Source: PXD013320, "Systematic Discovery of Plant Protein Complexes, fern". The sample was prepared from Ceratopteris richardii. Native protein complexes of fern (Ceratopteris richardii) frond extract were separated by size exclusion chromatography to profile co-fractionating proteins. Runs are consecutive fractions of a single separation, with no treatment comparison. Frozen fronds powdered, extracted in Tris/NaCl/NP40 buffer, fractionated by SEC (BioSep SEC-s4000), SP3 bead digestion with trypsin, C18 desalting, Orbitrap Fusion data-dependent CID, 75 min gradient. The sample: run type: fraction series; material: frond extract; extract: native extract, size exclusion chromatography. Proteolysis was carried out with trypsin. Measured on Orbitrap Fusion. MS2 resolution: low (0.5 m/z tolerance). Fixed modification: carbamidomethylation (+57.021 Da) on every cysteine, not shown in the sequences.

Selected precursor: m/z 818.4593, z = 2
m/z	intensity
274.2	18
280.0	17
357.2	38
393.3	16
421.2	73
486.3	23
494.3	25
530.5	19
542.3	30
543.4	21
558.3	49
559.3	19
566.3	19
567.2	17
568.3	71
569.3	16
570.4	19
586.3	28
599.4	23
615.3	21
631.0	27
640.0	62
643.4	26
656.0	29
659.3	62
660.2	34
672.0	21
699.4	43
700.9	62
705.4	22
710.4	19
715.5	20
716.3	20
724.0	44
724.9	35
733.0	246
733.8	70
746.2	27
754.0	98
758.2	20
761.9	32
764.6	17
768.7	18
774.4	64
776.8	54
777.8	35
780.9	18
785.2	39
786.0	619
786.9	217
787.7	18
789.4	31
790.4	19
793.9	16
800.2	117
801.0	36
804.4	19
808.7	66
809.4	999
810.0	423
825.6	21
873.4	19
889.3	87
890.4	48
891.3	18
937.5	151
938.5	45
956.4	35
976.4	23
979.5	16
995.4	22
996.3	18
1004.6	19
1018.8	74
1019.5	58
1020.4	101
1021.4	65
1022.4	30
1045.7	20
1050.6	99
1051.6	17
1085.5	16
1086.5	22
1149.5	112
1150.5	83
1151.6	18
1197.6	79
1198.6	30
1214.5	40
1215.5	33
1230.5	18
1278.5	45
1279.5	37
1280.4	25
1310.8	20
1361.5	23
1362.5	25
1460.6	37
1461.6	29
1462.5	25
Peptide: EPVLFLKPTSSYVR, 0.99
Mods: none
Mass error: +0.5 ppm
Matched intensity: 13%
Cleavages seen: 4 of 13
Neutral mass: 1634.904 Da
Order taken from the database: P2-L4, K7-R14
Assigned peaks:
y8 937.5
y9 1050.6
y13++ 754.0
y10 1197.6
b4-H2O 421.2
b5-H2O 568.3
a5 558.3
y8 13C 938.5
b6 699.4
y10 13C 1198.6
b5 586.3
y9 13C 1051.6
b5-H2O 13C 569.3